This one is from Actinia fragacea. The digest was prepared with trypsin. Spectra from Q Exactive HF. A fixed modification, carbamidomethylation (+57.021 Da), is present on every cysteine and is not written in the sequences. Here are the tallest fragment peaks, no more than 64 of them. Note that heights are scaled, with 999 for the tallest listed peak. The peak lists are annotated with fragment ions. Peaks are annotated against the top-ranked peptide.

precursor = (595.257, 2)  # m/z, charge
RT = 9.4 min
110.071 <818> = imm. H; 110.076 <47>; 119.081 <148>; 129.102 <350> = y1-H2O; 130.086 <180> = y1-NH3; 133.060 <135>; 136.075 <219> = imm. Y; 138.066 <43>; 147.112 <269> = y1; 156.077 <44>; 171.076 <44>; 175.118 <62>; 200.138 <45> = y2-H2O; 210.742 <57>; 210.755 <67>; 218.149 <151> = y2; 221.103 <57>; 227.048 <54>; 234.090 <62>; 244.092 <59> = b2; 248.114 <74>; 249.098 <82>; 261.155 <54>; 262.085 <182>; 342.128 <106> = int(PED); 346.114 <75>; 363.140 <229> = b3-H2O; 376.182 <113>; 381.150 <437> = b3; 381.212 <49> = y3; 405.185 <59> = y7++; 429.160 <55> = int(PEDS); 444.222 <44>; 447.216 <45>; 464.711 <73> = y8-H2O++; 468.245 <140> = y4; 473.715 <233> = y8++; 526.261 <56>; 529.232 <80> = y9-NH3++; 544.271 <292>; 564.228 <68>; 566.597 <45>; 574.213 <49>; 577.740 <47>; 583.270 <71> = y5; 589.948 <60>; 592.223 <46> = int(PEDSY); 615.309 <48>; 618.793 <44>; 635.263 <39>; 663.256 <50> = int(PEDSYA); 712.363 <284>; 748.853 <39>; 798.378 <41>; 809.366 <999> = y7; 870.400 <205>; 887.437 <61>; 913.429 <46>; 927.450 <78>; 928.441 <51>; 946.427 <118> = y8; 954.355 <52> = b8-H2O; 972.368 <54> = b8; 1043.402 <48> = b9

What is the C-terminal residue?
K, that is, lysine.

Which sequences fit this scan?
DQHPEDSYAK, strong, 90%